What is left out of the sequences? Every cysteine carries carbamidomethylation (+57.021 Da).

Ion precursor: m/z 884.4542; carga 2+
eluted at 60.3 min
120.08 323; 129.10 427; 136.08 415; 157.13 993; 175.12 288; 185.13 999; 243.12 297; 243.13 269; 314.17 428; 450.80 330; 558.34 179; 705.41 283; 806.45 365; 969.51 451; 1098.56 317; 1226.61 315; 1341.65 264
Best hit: ALELDQEYTFGQVVR (99%)
Modified residues: none; Elemental formula: C79H122N20O26; Calculated monoisotopic mass: 1766.8839 Da; Matched intensity: 85%; Bond coverage: 10 of 14; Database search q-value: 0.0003; Residues whose order the peaks leave open: A1-L2, G11-V14
Identified fragments:
b2	185.13
a2	157.13
y8	969.51
b3	314.17
immonium Y	136.08
y7	806.45
immonium F	120.08
y9	1098.56
y10	1226.61
y1	175.12
y6	705.41
internal-LE	243.13
y11	1341.65
y5	558.34

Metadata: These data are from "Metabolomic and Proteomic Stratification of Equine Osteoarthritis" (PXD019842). The biological source of the sample is Equus caballus. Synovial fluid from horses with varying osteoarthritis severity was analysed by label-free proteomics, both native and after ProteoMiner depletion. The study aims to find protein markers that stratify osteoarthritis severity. The sample: material: synovial fluid; extract: ProteoMiner depleted. The digesting enzyme was trypsin. These spectra were measured on Q Exactive.